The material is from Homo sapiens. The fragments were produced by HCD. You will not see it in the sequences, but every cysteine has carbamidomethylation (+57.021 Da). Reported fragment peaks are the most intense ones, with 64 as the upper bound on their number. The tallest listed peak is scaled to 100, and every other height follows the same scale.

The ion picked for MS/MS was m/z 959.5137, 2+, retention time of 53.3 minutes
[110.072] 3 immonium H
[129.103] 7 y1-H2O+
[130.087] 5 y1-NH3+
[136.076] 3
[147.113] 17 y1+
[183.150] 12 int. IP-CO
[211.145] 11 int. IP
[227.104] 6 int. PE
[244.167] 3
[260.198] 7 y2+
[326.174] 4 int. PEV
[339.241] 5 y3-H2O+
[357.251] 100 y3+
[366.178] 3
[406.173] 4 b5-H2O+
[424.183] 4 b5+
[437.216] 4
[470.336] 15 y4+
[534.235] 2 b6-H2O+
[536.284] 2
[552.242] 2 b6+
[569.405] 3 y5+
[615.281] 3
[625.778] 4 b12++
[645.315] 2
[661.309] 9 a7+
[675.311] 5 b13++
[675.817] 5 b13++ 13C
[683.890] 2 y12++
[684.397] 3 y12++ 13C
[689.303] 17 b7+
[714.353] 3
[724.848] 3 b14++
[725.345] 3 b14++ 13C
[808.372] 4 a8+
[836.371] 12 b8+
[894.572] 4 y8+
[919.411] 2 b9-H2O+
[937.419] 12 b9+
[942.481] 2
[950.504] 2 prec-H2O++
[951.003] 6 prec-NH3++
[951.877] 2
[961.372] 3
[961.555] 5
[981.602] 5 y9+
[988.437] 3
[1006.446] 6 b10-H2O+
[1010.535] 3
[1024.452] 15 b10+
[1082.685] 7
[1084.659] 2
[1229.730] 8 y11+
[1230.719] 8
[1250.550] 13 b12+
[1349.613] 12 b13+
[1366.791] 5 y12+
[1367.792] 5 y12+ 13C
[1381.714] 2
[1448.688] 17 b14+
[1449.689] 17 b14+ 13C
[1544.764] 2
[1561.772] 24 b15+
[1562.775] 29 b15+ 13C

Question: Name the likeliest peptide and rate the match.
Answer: (pyro)-QAGPSQHFTSPEVVIPLK (confidence 99%)

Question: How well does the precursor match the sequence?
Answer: Error +6.9 ppm vs. calculated m/z 959.5071.

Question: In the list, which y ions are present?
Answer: y1, y2, y3, y4, y5, y8, y9, y11 and y12.